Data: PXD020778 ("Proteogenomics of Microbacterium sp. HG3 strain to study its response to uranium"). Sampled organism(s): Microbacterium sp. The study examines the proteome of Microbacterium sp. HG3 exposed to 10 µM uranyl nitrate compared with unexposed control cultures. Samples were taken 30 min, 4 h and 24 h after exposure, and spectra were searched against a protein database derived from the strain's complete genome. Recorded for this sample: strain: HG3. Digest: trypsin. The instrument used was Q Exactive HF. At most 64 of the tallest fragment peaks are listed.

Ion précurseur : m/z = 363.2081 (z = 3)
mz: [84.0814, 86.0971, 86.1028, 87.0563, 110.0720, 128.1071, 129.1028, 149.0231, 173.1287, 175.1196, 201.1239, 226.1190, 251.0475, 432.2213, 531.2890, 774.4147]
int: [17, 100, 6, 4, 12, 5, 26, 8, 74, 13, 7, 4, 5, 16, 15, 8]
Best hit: SILDKVQER
Chance of being right: 0.99
Mods: none; Molecular formula: C46H82N14O16; Theoretical neutral mass: 1086.6033 Da; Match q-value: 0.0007; Measured neutral mass: 1086.602 Da; Order not shown by the fragments: S1-I2, D4-K5, Q7-E8
Assignments:
84.0814,K-NH3 immonium
86.0971,L/I immonium
173.1287,a2
175.1196,y1
201.1239,b2
432.2213,y3
531.2890,y4
774.4147,y6